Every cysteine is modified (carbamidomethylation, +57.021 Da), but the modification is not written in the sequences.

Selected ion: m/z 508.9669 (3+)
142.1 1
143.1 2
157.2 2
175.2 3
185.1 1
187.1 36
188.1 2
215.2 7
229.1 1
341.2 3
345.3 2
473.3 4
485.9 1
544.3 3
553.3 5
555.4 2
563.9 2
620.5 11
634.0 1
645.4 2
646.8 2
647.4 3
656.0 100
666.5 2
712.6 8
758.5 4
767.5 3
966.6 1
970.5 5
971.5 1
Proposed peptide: TLAIRPDLTAQIGR
Match confidence: 90%
Alternatives: none
Modified residues: none
Precursor mass error: +0.3 ppm
Explained intensity: 85%
Order not fixed by the main ion series: P6-D7, I12-G13
Matched peaks: 656.0 is y12^2 | 187.1 is a2 | 620.5 is y11^2 | 712.6 is y13^2 | 970.5 is y9 | 758.5 is y7 | 473.3 is y4 | 544.3 is y5 | 175.2 is y1 | 767.5 is b7 | 563.9 is y10^2 | 555.4 is b5 | 645.4 is y6 | 345.3 is y3 | 971.5 is y9 iso1

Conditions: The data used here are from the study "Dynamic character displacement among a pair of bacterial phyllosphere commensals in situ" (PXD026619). Species listed for the study: Rhizobium sp. Leaf68 and Sphingomonas sp. Leaf257. Protein cleavage by trypsin. Spectra from Orbitrap Fusion, fragmentation method HCD. Fragment m/z values are accurate only to about 0.5.